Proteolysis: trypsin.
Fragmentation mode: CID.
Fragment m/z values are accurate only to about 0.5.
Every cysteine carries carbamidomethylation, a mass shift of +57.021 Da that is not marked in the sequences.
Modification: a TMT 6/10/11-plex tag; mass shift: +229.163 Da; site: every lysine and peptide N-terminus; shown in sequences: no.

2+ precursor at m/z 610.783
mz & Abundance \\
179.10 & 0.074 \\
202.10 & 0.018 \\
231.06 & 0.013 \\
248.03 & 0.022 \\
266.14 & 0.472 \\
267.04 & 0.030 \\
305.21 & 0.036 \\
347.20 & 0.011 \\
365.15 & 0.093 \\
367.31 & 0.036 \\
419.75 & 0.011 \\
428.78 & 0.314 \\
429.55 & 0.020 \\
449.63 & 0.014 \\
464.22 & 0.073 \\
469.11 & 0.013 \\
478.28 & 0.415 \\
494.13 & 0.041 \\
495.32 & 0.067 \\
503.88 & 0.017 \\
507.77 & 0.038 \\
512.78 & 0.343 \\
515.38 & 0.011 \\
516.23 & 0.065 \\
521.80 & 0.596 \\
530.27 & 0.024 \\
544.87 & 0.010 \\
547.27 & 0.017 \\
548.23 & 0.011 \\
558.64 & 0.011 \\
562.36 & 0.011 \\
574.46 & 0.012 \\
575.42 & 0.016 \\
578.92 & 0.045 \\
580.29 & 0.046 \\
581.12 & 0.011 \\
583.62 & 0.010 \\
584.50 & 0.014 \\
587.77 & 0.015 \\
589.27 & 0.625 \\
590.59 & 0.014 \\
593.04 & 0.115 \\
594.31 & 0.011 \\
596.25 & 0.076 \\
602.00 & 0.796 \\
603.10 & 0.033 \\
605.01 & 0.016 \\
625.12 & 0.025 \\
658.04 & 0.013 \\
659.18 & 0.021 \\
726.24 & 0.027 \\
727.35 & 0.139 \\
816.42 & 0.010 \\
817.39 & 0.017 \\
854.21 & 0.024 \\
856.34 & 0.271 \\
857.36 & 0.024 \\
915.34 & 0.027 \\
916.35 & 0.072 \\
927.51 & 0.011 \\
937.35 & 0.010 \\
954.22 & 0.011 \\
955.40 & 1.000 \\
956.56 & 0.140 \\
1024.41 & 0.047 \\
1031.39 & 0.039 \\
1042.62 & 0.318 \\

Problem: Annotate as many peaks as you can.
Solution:
  179.10 y1 +C
  266.14 y2 +S
  365.15 y3 +V
  494.13 y4 +E
  625.12 y5 +M
  726.24 y6 +T
  854.21 y7 +Q
  367.31 b1 +H
  495.32 b2 +Q
  596.25 b3 +T
  727.35 b4 +M
  856.34 b5 +E
  428.78 b5^2+
  955.40 b6 +V
  1042.62 b7 +S
  521.80 b7^2+
  248.03 y2-H2O
  1024.41 b7-H2O
  478.28 b2-NH3 or b6^2+
  602.00 precursor-H2O^2+
  857.36 b5 isotope
  956.56 b6 isotope

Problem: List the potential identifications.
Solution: HQTMEVSC 0.99

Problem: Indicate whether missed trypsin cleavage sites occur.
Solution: There are none.

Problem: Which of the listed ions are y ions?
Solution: y1, y2, y3, y4, y5, y6 and y7.

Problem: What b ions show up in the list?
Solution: b1, b2, b3, b4, b5, b6 and b7.